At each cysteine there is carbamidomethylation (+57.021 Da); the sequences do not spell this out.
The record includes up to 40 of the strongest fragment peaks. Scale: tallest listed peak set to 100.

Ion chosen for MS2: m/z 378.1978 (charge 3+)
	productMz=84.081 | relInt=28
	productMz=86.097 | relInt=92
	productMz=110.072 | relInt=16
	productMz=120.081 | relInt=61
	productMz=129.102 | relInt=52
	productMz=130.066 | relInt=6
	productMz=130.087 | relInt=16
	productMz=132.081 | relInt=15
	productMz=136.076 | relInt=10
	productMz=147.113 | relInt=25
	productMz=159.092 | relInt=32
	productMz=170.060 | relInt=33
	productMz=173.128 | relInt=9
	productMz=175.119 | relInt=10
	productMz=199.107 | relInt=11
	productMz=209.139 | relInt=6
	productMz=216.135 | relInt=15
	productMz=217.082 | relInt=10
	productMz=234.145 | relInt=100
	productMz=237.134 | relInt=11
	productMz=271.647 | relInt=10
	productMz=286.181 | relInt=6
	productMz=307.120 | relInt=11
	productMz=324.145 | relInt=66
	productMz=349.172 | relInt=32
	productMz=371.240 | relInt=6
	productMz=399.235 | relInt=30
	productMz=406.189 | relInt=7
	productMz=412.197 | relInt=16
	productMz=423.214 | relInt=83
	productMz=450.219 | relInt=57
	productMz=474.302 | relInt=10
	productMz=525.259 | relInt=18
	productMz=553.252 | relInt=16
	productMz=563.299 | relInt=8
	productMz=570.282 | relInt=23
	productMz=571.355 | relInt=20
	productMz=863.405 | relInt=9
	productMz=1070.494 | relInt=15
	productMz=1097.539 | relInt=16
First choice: WHVFLTDSK
Assignment confidence: confident, 99%
Formula: C54H77N13O14 | Explained intensity: 72% | Cleavages seen: 7 of 8 | From protein: J domain-containing protein (SMACR_02255, A0A8S8ZEA3) | Location: 551-559 | Organism: Sordaria macrospora | Order not fixed by the main ion series: W1-H2
Peak labels:
y2 234.145
imm L/I 86.097
b3 423.214
b2 324.145
imm F 120.081
y4 450.219
y1-H2O 129.102
y3 349.172
imm W 159.092
imm K-NH3 84.081
y1 147.113
b4 570.282
imm H 110.072
y1-NH3 130.087
y2-H2O 216.135
internal-HV 237.134
internal-TD 217.082
y5 563.299
internal-HV-CO 209.139

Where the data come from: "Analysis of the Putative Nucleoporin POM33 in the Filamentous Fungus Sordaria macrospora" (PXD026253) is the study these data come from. The biological material was derived from Sordaria macrospora. Conditions of this sample: material: mycelium; medium: biomalt maize medium (BMM), liquid; time: 3 days growth; extract: anti-TagRFP-T pulldown, in-gel tryptic digest. Enzyme: trypsin. The instrument was Q Exactive HF. These are deconvoluted peaks, so an ion of higher charge, the precursor included, can appear at its 1+ m/z.